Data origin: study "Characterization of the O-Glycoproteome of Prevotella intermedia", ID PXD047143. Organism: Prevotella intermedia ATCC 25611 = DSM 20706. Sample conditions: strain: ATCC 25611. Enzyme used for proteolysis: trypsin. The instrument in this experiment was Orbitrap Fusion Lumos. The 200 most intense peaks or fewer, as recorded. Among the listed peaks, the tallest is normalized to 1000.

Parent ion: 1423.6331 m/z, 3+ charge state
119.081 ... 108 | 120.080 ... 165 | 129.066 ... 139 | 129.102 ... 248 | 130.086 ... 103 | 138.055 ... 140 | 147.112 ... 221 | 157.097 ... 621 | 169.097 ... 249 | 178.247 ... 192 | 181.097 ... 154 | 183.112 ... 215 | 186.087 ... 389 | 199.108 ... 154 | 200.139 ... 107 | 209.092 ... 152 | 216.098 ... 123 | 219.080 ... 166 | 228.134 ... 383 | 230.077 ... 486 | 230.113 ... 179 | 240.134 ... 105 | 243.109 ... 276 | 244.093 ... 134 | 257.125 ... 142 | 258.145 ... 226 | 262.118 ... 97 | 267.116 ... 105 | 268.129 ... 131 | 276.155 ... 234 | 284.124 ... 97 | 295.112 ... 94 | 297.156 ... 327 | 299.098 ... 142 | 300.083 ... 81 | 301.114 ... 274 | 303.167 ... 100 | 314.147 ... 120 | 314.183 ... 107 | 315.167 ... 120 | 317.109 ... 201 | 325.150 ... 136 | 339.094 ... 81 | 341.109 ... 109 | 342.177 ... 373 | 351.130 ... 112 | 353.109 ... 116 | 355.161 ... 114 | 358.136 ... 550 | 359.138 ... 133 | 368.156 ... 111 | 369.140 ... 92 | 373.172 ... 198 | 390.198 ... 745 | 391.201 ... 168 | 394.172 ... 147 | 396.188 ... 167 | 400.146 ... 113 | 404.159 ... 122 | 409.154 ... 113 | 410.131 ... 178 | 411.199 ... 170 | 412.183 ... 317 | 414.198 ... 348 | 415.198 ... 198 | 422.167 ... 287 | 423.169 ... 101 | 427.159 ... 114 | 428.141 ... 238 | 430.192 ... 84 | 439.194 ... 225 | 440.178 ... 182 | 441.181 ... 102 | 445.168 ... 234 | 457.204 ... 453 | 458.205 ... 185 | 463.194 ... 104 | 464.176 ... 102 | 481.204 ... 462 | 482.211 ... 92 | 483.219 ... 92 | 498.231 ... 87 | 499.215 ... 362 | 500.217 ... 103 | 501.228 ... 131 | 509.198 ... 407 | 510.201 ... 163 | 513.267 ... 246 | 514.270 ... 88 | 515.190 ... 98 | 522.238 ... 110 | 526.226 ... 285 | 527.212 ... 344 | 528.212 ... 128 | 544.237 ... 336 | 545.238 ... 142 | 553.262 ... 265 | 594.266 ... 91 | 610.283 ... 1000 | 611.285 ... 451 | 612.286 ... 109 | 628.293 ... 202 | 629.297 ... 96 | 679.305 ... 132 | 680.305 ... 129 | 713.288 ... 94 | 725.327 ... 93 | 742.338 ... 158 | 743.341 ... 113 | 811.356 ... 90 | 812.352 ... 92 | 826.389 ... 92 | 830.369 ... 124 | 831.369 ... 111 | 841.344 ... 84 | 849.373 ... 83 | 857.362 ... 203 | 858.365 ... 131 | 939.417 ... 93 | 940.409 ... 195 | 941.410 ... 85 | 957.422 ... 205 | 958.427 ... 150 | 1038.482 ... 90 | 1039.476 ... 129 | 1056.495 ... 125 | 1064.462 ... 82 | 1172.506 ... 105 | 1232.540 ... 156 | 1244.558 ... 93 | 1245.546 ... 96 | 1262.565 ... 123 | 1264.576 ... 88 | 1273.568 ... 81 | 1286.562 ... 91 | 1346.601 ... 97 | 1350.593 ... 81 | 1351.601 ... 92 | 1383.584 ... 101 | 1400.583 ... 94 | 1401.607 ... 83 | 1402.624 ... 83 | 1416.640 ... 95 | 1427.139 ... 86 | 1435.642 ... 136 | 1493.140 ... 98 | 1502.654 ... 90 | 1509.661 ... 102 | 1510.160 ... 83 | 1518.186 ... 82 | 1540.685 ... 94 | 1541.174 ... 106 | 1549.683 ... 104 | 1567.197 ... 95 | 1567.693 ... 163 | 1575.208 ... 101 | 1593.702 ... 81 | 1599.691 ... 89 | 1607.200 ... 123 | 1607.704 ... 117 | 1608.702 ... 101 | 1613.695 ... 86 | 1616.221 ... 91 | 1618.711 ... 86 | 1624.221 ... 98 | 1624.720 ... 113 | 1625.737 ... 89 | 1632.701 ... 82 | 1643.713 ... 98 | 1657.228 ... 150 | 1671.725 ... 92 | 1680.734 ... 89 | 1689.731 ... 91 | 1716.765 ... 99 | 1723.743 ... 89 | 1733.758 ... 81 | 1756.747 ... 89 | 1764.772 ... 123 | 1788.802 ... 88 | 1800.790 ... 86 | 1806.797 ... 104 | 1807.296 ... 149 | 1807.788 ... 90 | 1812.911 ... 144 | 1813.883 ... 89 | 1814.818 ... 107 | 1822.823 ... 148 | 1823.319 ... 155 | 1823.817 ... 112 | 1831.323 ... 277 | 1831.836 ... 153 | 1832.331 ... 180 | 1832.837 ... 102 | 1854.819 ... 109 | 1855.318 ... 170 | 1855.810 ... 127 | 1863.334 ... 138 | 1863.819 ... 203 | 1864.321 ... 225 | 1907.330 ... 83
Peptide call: VGANDSPTSQVDNDNKYWITQGQAM[Oxidation]FNLSNMLCGYNEK 0.40 / VGANDSPTSQVDNDNKYWITQGQAMFNLSNM[Oxidation]LCGYNEK 0.40 / VGANDSPTSQVDNDNKYW[Oxidation]ITQGQAMFNLSNMLCGYNEK 0.10
Precursor neutral mass: 4267.877 Da
Fragment ions (first sequence): y1+ = 147.112; y2+ = 276.155; y3+ = 390.198; y4+ = 553.262; y5+ = 610.283; y6+ = 713.288; y26++ = 1549.683; y27++ = 1607.200; y31++ = 1814.818; y32++ = 1863.334; b2+ = 157.097; b3+ = 228.134; b4+ = 342.177; b5+ = 457.204; b6+ = 544.237; b8+ = 742.338; b10+ = 957.422; b11+ = 1056.495; b14+ = 1400.583; y1-NH3+ = 130.086; y2-H2O+ = 258.145; y3-NH3+ = 373.172; y4-H2O++ = 268.129; y26-H2O++ = 1540.685; y27-CH4SO++ = 1575.208; y32-NH3++ = 1854.819; b4-NH3+ = 325.150; b5-H2O+ = 439.194; b5-NH3+ = 440.178; b6-H2O+ = 526.226; b6-NH3+ = 527.212; b9-H2O+ = 811.356; b10-H2O+ = 939.417; b10-NH3+ = 940.409; b11-H2O+ = 1038.482; b11-NH3+ = 1039.476; a2+ = 129.102; a3+ = 200.139; a4+ = 314.183; internal-GA = 129.066; internal-PT-H2O = 181.097; internal-AN = 186.087; internal-PT = 199.108; internal-SQ = 216.098; internal-AM[Oxidation] = 219.080; internal-ND = 230.077; internal-TQ = 230.113; internal-GAN = 243.109; internal-NE = 244.093; internal-GQA = 257.125; internal-FN = 262.118; internal-M[Oxidation]F-CO = 267.116; internal-M[Oxidation]F = 295.112; internal-SQV-H2O = 297.156; internal-NDS-H2O = 299.098; internal-AND = 301.114; internal-QGQ = 314.147; internal-SQV = 315.167; internal-NDS = 317.109; internal-GAND = 358.136; internal-GQAM[Oxidation] = 404.159; internal-M[Oxidation]FN = 409.154; internal-PTSQ = 414.198; internal-SQVD = 430.192; internal-GYNE = 464.176; internal-PTSQV = 513.267; internal-M[Oxidation]FNL = 522.238; internal-PTSQVD = 628.293; imm(F) = 120.080; internal-GAND M+1 = 359.138; y3+ M+1 = 391.201; internal-PTSQ M+1 = 415.198; b5-NH3+ M+1 = 441.181; b5+ M+1 = 458.205; internal-PTSQV M+1 = 514.270; b6-NH3+ M+1 = 528.212; b6+ M+1 = 545.238; y5+ M+1 = 611.285; y5+ M+2 = 612.286; internal-PTSQVD M+1 = 629.297; b8+ M+1 = 743.341; b9-H2O+ M+1 = 812.352; b10-NH3+ M+1 = 941.410; b10+ M+1 = 958.427; y26-H2O++ M+1 = 1541.174; y27++ M+1 = 1607.704; y32-NH3++ M+1 = 1855.318; y32-NH3++ M+2 = 1855.810